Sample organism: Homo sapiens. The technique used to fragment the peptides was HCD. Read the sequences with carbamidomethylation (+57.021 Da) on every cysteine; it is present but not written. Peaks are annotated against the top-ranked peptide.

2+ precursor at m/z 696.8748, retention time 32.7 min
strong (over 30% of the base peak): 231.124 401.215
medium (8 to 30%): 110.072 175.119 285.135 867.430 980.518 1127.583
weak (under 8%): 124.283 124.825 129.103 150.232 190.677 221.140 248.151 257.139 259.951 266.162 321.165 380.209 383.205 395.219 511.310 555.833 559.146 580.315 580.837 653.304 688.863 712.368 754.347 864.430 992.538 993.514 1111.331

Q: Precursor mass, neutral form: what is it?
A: The calculation (m/z − 1.00728) × 2 returns 1391.735 Da.

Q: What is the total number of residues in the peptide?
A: A total of 11 residues.

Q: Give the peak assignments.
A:
- y1, 175.119
- y3, 401.215
- y5, 653.304
- y6, 754.347
- y7, 867.430
- y8, 980.518
- y9, 1127.583
- b2, 266.162
- b8, 992.538
- y3-H2O, 383.205
- b2-H2O, 248.151
- b3-H2O, 395.219
- internal HF-CO, 257.139
- internal HF, 285.135
- imm(H), 110.072

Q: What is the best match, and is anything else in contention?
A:
* KHFILTHDPER [near certain, 99%]

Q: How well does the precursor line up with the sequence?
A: The m/z should be 696.8728 in theory, so the error is +2.9 ppm.